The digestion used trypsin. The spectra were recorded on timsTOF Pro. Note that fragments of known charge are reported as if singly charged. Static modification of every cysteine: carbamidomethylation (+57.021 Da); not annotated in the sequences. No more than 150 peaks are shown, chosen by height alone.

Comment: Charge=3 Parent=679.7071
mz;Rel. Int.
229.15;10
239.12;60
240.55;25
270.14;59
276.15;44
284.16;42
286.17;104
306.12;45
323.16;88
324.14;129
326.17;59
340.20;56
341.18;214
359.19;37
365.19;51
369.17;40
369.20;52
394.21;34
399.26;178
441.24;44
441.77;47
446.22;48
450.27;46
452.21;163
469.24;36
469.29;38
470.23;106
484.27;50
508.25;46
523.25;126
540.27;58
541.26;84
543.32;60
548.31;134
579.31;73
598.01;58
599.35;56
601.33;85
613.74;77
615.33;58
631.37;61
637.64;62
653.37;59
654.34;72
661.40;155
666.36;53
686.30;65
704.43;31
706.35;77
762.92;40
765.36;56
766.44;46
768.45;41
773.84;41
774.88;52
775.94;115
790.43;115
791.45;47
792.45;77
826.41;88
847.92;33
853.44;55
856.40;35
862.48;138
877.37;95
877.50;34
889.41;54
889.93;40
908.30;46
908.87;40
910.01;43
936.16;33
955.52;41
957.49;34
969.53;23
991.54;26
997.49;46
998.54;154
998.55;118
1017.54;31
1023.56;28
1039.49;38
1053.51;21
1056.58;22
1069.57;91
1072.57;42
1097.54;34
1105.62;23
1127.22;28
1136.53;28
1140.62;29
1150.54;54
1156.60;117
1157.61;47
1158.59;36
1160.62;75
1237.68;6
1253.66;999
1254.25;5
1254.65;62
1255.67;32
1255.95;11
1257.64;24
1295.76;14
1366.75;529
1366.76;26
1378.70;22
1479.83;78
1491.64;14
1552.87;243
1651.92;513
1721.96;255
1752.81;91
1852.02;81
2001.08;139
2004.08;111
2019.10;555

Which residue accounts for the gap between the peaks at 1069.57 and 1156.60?
The gap equals 87.03 and corresponds to serine (S), which has a residue mass of 87.03.

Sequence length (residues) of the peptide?
Its length is 19 residues.

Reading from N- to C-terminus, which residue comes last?
Residue: arginine (R).

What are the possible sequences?
QGTVTAIIPSAHAEIPLYR (near certain)

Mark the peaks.
548.31 → y4
661.40 → y5
790.43 → y6
998.54 → y8
1069.57 → y9
1156.60 → y10
1253.66 → y11
1366.75 → y12
1479.83 → y13
775.94 → y14²⁺
1651.92 → y15
1852.02 → y17
369.17 → b4-NH3
469.24 → b5-H2O
470.23 → b5-NH3
540.27 → b6-H2O
541.26 → b6-NH3
653.37 → b7-H2O
654.34 → b7-NH3
766.44 → b8-H2O
615.33 → b13-H2O²⁺
359.19 → internal-GTVT

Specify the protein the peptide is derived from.
Mannose-6-phosphate isomerase (Mpi, Q924M7), residues 374 to 392.